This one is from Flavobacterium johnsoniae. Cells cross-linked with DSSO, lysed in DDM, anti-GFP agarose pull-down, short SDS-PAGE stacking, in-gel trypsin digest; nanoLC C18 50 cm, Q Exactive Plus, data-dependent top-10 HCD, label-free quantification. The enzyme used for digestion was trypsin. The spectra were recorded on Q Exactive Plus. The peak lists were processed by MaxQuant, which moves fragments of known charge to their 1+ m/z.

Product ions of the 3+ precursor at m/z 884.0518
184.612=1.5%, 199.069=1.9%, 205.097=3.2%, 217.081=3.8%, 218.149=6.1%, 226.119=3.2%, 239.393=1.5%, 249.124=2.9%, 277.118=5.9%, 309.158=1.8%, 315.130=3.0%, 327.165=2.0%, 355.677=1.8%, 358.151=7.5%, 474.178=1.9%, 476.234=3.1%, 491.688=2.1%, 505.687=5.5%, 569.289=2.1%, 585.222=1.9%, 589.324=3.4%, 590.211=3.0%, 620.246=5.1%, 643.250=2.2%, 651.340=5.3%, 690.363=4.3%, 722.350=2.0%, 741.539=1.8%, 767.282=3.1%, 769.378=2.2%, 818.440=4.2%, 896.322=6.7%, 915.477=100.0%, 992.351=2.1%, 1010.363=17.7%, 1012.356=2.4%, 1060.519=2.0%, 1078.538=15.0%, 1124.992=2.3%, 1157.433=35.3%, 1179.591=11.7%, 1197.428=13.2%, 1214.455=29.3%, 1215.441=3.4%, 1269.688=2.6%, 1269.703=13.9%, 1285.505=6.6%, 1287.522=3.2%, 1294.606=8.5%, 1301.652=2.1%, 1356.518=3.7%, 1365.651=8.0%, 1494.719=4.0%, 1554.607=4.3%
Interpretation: [Carbamidomethyl]-HYFDM[Oxidation]ENFGAADTYPQTLEEAK
Match confidence: tentative
Next best: H[Carbamidomethyl]YFDM[Oxidation]ENFGAADTYPQTLEEAK, doubtful
Neutral mass: 2649.134 Da
Assignments under the best match: internal DT-H2O = 199.069, internal FG = 205.097, internal DT = 217.081, y2 = 218.149, internal PQ = 226.119, internal GAAD = 315.130, internal PQT = 327.165, b2 = 358.151, y4 = 476.234, b7++ = 505.687, internal PQTLE = 569.289, y5 = 589.324, b4 = 620.246, b10++ = 643.250, y6 = 690.363, b5 = 767.282, b6 = 896.322, y8 = 915.477, b7-H2O = 992.351, b7 = 1010.363, y9 = 1078.538, b8 = 1157.433, y10 = 1179.591, b9-NH3 = 1197.428, b9 = 1214.455, y11 = 1294.606, b11 = 1356.518, y12 = 1365.651